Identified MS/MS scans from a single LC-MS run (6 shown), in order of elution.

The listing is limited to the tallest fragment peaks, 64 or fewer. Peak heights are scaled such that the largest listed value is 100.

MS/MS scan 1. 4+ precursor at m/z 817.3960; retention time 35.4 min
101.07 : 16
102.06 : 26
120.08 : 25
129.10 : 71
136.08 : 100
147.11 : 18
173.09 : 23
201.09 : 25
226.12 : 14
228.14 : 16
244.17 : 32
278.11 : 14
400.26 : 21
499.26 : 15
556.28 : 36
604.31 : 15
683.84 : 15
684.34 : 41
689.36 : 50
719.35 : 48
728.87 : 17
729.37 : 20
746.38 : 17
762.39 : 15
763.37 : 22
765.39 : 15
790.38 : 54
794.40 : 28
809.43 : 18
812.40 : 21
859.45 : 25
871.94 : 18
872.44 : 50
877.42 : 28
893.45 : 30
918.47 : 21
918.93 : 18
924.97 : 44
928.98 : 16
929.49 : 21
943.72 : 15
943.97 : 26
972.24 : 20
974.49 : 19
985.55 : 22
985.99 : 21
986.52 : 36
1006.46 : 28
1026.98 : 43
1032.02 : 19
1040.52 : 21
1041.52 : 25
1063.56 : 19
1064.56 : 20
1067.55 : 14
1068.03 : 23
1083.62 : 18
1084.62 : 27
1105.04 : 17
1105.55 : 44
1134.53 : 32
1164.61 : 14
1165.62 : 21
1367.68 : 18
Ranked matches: {"RAAAEGYASEQYNLGVMYQTGFGLPKDMAK": 0.90}
Theoretical neutral mass: 3265.5536 Da
Precursor neutral mass: 3265.555 Da
Fragment annotation:
101.07 : 16 "imm. Q"
102.06 : 26 "imm. E"
120.08 : 25 "imm. F"
129.10 : 71 "y(1)-H2O"
136.08 : 100 "imm. Y"
147.11 : 18 "y(1)"
173.09 : 23 "?"
201.09 : 25 "?"
226.12 : 14 "?"
228.14 : 16 "?"
244.17 : 32 "?"
278.11 : 14 "?"
400.26 : 21 "?"
499.26 : 15 "b(5)"
556.28 : 36 "b(6)"
604.31 : 15 "?"
683.84 : 15 "?"
684.34 : 41 "?"
689.36 : 50 "y(6)"
719.35 : 48 "b(7)"
728.87 : 17 "?"
729.37 : 20 "?"
746.38 : 17 "?"
762.39 : 15 "a(8)"
763.37 : 22 "?"
765.39 : 15 "?"
790.38 : 54 "b(8)"
794.40 : 28 "?"
809.43 : 18 "?"
812.40 : 21 "?"
859.45 : 25 "?"
871.94 : 18 "y(16)++"
872.44 : 50 "?"
877.42 : 28 "b(9)"
893.45 : 30 "?"
918.47 : 21 "?"
918.93 : 18 "?"
924.97 : 44 "?"
928.98 : 16 "?"
929.49 : 21 "?"
943.72 : 15 "?"
943.97 : 26 "?"
972.24 : 20 "?"
974.49 : 19 "?"
985.55 : 22 "?"
985.99 : 21 "?"
986.52 : 36 "?"
1006.46 : 28 "b(10)"
1026.98 : 43 "?"
1032.02 : 19 "?"
1040.52 : 21 "?"
1041.52 : 25 "?"
1063.56 : 19 "y(10)"
1064.56 : 20 "y(10) isotope"
1067.55 : 14 "?"
1068.03 : 23 "?"
1083.62 : 18 "?"
1084.62 : 27 "?"
1105.04 : 17 "?"
1105.55 : 44 "?"
1134.53 : 32 "b(11)"
1164.61 : 14 "y(11)"
1165.62 : 21 "?"
1367.68 : 18 "?"
Probable second peptide in the scan: LLMEKQVAAVPGTAFGASGEGFLR/3 at m/z 817.11, with 765.39 y(7); 893.45 y(9); 1040.52 y(10); 1083.62 b(10)

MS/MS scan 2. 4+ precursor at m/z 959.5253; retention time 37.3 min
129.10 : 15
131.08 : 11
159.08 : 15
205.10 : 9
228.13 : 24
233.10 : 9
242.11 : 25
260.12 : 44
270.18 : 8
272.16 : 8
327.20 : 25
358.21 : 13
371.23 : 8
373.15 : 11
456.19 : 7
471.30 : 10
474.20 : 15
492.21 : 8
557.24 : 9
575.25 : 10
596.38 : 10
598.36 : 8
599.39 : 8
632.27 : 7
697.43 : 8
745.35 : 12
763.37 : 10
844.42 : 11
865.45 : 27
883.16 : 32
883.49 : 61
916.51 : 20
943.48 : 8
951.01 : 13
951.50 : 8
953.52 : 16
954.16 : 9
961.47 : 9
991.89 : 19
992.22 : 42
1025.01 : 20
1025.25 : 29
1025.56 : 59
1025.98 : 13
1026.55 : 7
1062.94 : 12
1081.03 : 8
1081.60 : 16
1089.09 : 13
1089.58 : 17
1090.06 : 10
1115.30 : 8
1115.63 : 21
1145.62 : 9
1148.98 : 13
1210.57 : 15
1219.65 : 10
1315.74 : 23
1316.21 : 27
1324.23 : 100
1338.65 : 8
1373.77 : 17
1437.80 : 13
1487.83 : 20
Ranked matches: {"SATMTTGLVVQVPLFIKPGEKISVKTEDGSYLGRVN": 0.90}
Theoretical neutral mass: 3834.0601 Da
Precursor neutral mass: 3834.072 Da
Fragment annotation:
129.10 : 15 "?"
131.08 : 11 "a(2)"
159.08 : 15 "b(2)"
205.10 : 9 "int(TM-CO)"
228.13 : 24 "int(VQ)"
233.10 : 9 "int(TM)"
242.11 : 25 "b(3)-H2O"
260.12 : 44 "b(3)"
270.18 : 8 "int(GLV)"
272.16 : 8 "int(TGL)"
327.20 : 25 "int(VVQ)"
358.21 : 13 "int(PLF)"
371.23 : 8 "int(EKI)"
373.15 : 11 "b(4)-H2O"
456.19 : 7 "?"
471.30 : 10 "int(PLFI)"
474.20 : 15 "b(5)-H2O"
492.21 : 8 "b(5)"
557.24 : 9 "?"
575.25 : 10 "b(6)-H2O"
596.38 : 10 "?"
598.36 : 8 "?"
599.39 : 8 "int(PLFIK)"
632.27 : 7 "b(7)-H2O"
697.43 : 8 "?"
745.35 : 12 "b(8)-H2O"
763.37 : 10 "b(8)"
844.42 : 11 "b(9)-H2O"
865.45 : 27 "y(8)"
883.16 : 32 "y(24)+++"
883.49 : 61 "y(16)++"
916.51 : 20 "?"
943.48 : 8 "b(10)-H2O"
951.01 : 13 "?"
951.50 : 8 "?"
953.52 : 16 "?"
954.16 : 9 "?"
961.47 : 9 "?"
991.89 : 19 "y(27)+++"
992.22 : 42 "y(27)+++ isotope"
1025.01 : 20 "?"
1025.25 : 29 "?"
1025.56 : 59 "?"
1025.98 : 13 "?"
1026.55 : 7 "?"
1062.94 : 12 "?"
1081.03 : 8 "?"
1081.60 : 16 "y(30)+++"
1089.09 : 13 "y(20)++"
1089.58 : 17 "b(11)"
1090.06 : 10 "?"
1115.30 : 8 "y(31)+++"
1115.63 : 21 "y(31)+++ isotope"
1145.62 : 9 "y(21)++"
1148.98 : 13 "y(32)+++"
1210.57 : 15 "y(11)"
1219.65 : 10 "?"
1315.74 : 23 "y(24)-NH3++"
1316.21 : 27 "?"
1324.23 : 100 "y(24)++"
1338.65 : 8 "y(12)"
1373.77 : 17 "y(25)++"
1437.80 : 13 "y(26)++"
1487.83 : 20 "?"

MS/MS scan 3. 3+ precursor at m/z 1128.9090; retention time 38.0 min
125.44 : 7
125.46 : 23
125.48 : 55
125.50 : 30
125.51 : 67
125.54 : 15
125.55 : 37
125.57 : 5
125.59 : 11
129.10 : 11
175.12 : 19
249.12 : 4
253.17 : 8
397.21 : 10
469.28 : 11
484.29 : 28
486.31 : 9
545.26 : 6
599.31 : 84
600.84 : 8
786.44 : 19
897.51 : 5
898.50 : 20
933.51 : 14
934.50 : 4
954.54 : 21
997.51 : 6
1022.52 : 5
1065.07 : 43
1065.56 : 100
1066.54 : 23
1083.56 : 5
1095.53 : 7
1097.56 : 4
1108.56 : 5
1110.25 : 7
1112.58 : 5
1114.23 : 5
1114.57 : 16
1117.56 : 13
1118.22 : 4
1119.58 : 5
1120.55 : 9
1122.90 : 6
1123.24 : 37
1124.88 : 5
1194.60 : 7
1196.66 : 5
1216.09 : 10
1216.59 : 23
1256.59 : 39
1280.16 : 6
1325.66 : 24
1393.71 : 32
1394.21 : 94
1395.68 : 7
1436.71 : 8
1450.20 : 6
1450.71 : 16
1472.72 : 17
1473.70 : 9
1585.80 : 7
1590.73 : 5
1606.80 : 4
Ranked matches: {"LRVDDGGNGIGSDGFEWSGLRLEGPGGTVPLTR": 0.90}
Theoretical neutral mass: 3383.6858 Da
Precursor neutral mass: 3383.705 Da
Fragment annotation:
125.44 : 7 "?"
125.46 : 23 "?"
125.48 : 55 "?"
125.50 : 30 "?"
125.51 : 67 "?"
125.54 : 15 "?"
125.55 : 37 "?"
125.57 : 5 "?"
125.59 : 11 "?"
129.10 : 11 "?"
175.12 : 19 "y(1)"
249.12 : 4 "?"
253.17 : 8 "b(2)-NH3"
397.21 : 10 "int(LEGP)"
469.28 : 11 "y(4)-NH3"
484.29 : 28 "b(4)"
486.31 : 9 "y(4)"
545.26 : 6 "?"
599.31 : 84 "b(5)"
600.84 : 8 "?"
786.44 : 19 "?"
897.51 : 5 "y(9)"
898.50 : 20 "y(17)++"
933.51 : 14 "?"
934.50 : 4 "?"
954.54 : 21 "y(10)"
997.51 : 6 "b(10)"
1022.52 : 5 "?"
1065.07 : 43 "y(20)++"
1065.56 : 100 "y(11)-H2O"
1066.54 : 23 "y(11)-NH3"
1083.56 : 5 "y(11)"
1095.53 : 7 "?"
1097.56 : 4 "?"
1108.56 : 5 "?"
1110.25 : 7 "?"
1112.58 : 5 "?"
1114.23 : 5 "?"
1114.57 : 16 "?"
1117.56 : 13 "?"
1118.22 : 4 "?"
1119.58 : 5 "?"
1120.55 : 9 "?"
1122.90 : 6 "prec-H2O+++"
1123.24 : 37 "prec-NH3+++"
1124.88 : 5 "?"
1194.60 : 7 "y(23)++"
1196.66 : 5 "y(12)"
1216.09 : 10 "b(23)++"
1216.59 : 23 "b(23)++ isotope"
1256.59 : 39 "b(13)"
1280.16 : 6 "?"
1325.66 : 24 "?"
1393.71 : 32 "y(28)++"
1394.21 : 94 "y(28)++ isotope"
1395.68 : 7 "?"
1436.71 : 8 "?"
1450.20 : 6 "b(29)++"
1450.71 : 16 "b(29)++ isotope"
1472.72 : 17 "?"
1473.70 : 9 "?"
1585.80 : 7 "?"
1590.73 : 5 "?"
1606.80 : 4 "?"

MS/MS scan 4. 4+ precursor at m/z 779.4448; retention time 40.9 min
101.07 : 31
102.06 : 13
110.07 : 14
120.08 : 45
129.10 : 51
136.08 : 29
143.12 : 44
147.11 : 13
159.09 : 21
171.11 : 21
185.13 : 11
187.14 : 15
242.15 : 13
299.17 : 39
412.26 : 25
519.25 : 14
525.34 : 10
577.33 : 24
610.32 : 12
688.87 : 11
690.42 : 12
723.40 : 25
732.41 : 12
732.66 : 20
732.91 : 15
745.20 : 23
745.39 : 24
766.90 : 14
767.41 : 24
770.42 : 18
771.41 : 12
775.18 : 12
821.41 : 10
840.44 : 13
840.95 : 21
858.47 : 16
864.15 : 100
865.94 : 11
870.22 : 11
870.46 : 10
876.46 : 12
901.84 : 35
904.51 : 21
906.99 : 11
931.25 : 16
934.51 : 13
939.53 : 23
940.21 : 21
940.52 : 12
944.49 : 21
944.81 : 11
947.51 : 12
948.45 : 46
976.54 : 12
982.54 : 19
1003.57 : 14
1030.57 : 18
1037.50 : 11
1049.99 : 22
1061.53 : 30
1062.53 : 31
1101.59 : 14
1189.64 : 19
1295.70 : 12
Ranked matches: {"GLQLLPIYIRSYPEKEIAGHIIGYVGSK": 0.90}
Theoretical neutral mass: 3113.7277 Da
Precursor neutral mass: 3113.750 Da
Fragment annotation:
101.07 : 31 "imm. Q"
102.06 : 13 "imm. E"
110.07 : 14 "imm. H"
120.08 : 45 "?"
129.10 : 51 "y(1)-H2O"
136.08 : 29 "imm. Y"
143.12 : 44 "a(2)"
147.11 : 13 "y(1)"
159.09 : 21 "?"
171.11 : 21 "b(2)"
185.13 : 11 "?"
187.14 : 15 "?"
242.15 : 13 "int(IAG)"
299.17 : 39 "b(3)"
412.26 : 25 "b(4)"
519.25 : 14 "?"
525.34 : 10 "b(5)"
577.33 : 24 "?"
610.32 : 12 "y(6)"
688.87 : 11 "?"
690.42 : 12 "?"
723.40 : 25 "y(7)"
732.41 : 12 "?"
732.66 : 20 "?"
732.91 : 15 "?"
745.20 : 23 "?"
745.39 : 24 "?"
766.90 : 14 "?"
767.41 : 24 "?"
770.42 : 18 "?"
771.41 : 12 "?"
775.18 : 12 "prec-NH3++++"
821.41 : 10 "?"
840.44 : 13 "?"
840.95 : 21 "y(16)-NH3++"
858.47 : 16 "?"
864.15 : 100 "y(23)+++"
865.94 : 11 "?"
870.22 : 11 "?"
870.46 : 10 "?"
876.46 : 12 "?"
901.84 : 35 "y(24)+++"
904.51 : 21 "?"
906.99 : 11 "?"
931.25 : 16 "?"
934.51 : 13 "?"
939.53 : 23 "y(25)+++"
940.21 : 21 "?"
940.52 : 12 "?"
944.49 : 21 "?"
944.81 : 11 "?"
947.51 : 12 "?"
948.45 : 46 "?"
976.54 : 12 "?"
982.54 : 19 "?"
1003.57 : 14 "?"
1030.57 : 18 "y(10)"
1037.50 : 11 "?"
1049.99 : 22 "?"
1061.53 : 30 "?"
1062.53 : 31 "?"
1101.59 : 14 "y(11)"
1189.64 : 19 "?"
1295.70 : 12 "y(23)++"
Probable second peptide in the scan: EFRVEASELPAEGAKDPGVDLFSAGQWVDVIGTSKGK/5 at m/z 778.80, with 577.33 y(6); 904.51 y(9); 948.45 b(8); 1003.57 y(10); 1061.53 b(9)

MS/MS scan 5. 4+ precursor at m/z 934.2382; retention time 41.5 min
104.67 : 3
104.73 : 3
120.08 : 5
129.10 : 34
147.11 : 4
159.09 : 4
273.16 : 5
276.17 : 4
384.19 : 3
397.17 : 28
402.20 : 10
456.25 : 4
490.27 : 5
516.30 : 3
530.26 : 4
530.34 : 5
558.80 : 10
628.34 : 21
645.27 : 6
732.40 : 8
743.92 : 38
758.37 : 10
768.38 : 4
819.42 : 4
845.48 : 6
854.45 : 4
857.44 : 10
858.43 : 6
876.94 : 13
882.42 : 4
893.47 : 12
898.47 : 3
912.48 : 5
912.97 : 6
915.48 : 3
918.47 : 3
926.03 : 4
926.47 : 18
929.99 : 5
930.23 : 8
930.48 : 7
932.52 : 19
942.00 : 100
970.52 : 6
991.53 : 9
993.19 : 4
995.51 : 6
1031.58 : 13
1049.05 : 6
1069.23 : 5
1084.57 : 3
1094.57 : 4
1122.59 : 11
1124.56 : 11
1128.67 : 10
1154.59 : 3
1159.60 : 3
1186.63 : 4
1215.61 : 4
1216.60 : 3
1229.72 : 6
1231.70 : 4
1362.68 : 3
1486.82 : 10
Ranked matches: {"SGKEQDIVLNMFKFDVPPSDPGTSLVSLSDRNLK": 0.99}
Theoretical neutral mass: 3732.9033 Da
Precursor neutral mass: 3732.924 Da
Fragment annotation:
104.67 : 3 "?"
104.73 : 3 "?"
120.08 : 5 "imm. F"
129.10 : 34 "y(1)-H2O"
147.11 : 4 "y(1)"
159.09 : 4 "?"
273.16 : 5 "b(3)"
276.17 : 4 "int(FK)"
384.19 : 3 "b(4)-H2O"
397.17 : 28 "int(PPSD)"
402.20 : 10 "b(4)"
456.25 : 4 "int(QDIV)"
490.27 : 5 "int(KFDV)"
516.30 : 3 "y(9)++"
530.26 : 4 "b(5)"
530.34 : 5 "y(4)"
558.80 : 10 "?"
628.34 : 21 "y(18)+++"
645.27 : 6 "?"
732.40 : 8 "y(6)"
743.92 : 38 "y(14)++"
758.37 : 10 "b(7)"
768.38 : 4 "?"
819.42 : 4 "b(14)++"
845.48 : 6 "y(7)"
854.45 : 4 "?"
857.44 : 10 "b(8)"
858.43 : 6 "?"
876.94 : 13 "b(15)++"
882.42 : 4 "?"
893.47 : 12 "y(17)++"
898.47 : 3 "?"
912.48 : 5 "y(33)++++"
912.97 : 6 "?"
915.48 : 3 "?"
918.47 : 3 "?"
926.03 : 4 "?"
926.47 : 18 "b(16)++"
929.99 : 5 "prec-NH3++++"
930.23 : 8 "prec-NH3++++ isotope"
930.48 : 7 "prec-NH3++++ 2nd isotope"
932.52 : 19 "y(8)"
942.00 : 100 "y(18)++"
970.52 : 6 "b(9)"
991.53 : 9 "y(19)++"
993.19 : 4 "?"
995.51 : 6 "?"
1031.58 : 13 "y(9)"
1049.05 : 6 "y(20)++"
1069.23 : 5 "?"
1084.57 : 3 "b(10)"
1094.57 : 4 "?"
1122.59 : 11 "y(21)++"
1124.56 : 11 "b(20)++"
1128.67 : 10 "?"
1154.59 : 3 "y(31)+++"
1159.60 : 3 "?"
1186.63 : 4 "y(22)++"
1215.61 : 4 "b(11)"
1216.60 : 3 "?"
1229.72 : 6 "?"
1231.70 : 4 "y(11)"
1362.68 : 3 "b(12)"
1486.82 : 10 "y(14)"

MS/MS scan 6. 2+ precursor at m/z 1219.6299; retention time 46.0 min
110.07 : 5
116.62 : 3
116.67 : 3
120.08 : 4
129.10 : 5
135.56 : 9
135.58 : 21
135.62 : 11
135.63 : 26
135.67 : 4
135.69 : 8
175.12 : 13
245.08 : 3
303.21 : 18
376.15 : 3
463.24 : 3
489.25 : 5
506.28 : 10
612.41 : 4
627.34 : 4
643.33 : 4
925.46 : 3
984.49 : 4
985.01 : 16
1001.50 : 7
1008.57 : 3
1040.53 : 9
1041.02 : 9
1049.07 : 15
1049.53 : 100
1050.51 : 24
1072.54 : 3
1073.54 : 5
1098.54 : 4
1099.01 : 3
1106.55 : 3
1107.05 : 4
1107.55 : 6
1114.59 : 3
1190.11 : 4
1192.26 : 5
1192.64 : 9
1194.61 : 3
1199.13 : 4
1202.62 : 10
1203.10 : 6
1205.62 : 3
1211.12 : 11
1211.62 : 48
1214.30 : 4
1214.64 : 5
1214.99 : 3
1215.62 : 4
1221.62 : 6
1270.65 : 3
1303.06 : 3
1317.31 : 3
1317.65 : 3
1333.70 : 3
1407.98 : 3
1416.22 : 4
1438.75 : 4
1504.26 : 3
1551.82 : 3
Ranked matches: {"LLDERNFAFLFAPNFHPSFR": 0.90}
Theoretical neutral mass: 2437.2331 Da
Precursor neutral mass: 2437.245 Da
Fragment annotation:
110.07 : 5 "imm. H"
116.62 : 3 "?"
116.67 : 3 "?"
120.08 : 4 "imm. F"
129.10 : 5 "?"
135.56 : 9 "?"
135.58 : 21 "?"
135.62 : 11 "?"
135.63 : 26 "?"
135.67 : 4 "?"
135.69 : 8 "?"
175.12 : 13 "y(1)"
245.08 : 3 "?"
303.21 : 18 "?"
376.15 : 3 "?"
463.24 : 3 "?"
489.25 : 5 "y(4)-NH3"
506.28 : 10 "y(4)"
612.41 : 4 "?"
627.34 : 4 "b(5)"
643.33 : 4 "y(5)"
925.46 : 3 "?"
984.49 : 4 "y(16)++"
985.01 : 16 "?"
1001.50 : 7 "y(8)"
1008.57 : 3 "?"
1040.53 : 9 "?"
1041.02 : 9 "?"
1049.07 : 15 "?"
1049.53 : 100 "?"
1050.51 : 24 "b(18)-NH3++"
1072.54 : 3 "y(9)"
1073.54 : 5 "?"
1098.54 : 4 "?"
1099.01 : 3 "?"
1106.55 : 3 "b(9)"
1107.05 : 4 "?"
1107.55 : 6 "?"
1114.59 : 3 "?"
1190.11 : 4 "?"
1192.26 : 5 "?"
1192.64 : 9 "?"
1194.61 : 3 "?"
1199.13 : 4 "?"
1202.62 : 10 "b(10)-NH3"
1203.10 : 6 "?"
1205.62 : 3 "?"
1211.12 : 11 "prec-NH3++"
1211.62 : 48 "?"
1214.30 : 4 "?"
1214.64 : 5 "?"
1214.99 : 3 "?"
1215.62 : 4 "?"
1221.62 : 6 "?"
1270.65 : 3 "?"
1303.06 : 3 "?"
1317.31 : 3 "?"
1317.65 : 3 "?"
1333.70 : 3 "?"
1407.98 : 3 "?"
1416.22 : 4 "?"
1438.75 : 4 "?"
1504.26 : 3 "?"
1551.82 : 3 "?"

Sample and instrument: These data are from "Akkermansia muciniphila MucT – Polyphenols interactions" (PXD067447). Species sampled: Akkermansia muciniphila ATCC BAA-835. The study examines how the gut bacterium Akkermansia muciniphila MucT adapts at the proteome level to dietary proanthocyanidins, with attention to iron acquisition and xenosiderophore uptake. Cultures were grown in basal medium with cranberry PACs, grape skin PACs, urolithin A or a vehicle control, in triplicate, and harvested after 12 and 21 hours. Sample details: strain: MucT (ATCC BAA-835); material: cells; medium: basal medium; treatment: vehicle control; time: 12 h. The digestion used trypsin. Note that the data were acquired on Orbitrap Exploris 480 with HCD fragmentation.